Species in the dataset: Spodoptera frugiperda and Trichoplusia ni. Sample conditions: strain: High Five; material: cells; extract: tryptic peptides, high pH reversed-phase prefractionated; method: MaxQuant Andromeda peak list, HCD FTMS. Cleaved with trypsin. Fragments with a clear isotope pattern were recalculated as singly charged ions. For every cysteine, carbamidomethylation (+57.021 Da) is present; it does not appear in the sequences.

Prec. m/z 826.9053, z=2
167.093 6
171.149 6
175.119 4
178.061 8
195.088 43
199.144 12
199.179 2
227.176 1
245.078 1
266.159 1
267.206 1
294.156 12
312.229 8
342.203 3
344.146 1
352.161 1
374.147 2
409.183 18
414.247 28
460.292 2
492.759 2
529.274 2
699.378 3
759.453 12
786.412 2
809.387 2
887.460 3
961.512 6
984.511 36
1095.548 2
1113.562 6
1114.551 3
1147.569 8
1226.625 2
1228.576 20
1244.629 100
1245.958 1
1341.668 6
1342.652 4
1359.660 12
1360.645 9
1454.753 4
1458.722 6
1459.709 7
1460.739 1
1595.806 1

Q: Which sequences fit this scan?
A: GHVDPGESDWITALR (prob. 99%)

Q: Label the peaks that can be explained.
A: a2 = 167.09, y1 = 175.12, b2 = 195.09, a3 = 266.16, b3 = 294.16, int HVD = 352.16, b4 = 409.18, y4 = 460.29, y6 = 759.45, y8 = 961.51, y10 = 1147.57, y11-H2O = 1226.63, y11 = 1244.63, y12 = 1359.66, y13 = 1458.72

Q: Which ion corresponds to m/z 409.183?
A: For m/z 409.183, the assignment is b4: the first 4 residues (GHVD), charge 1+.

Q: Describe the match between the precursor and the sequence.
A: Error in ppm: +0.4 (calculated m/z 826.9050).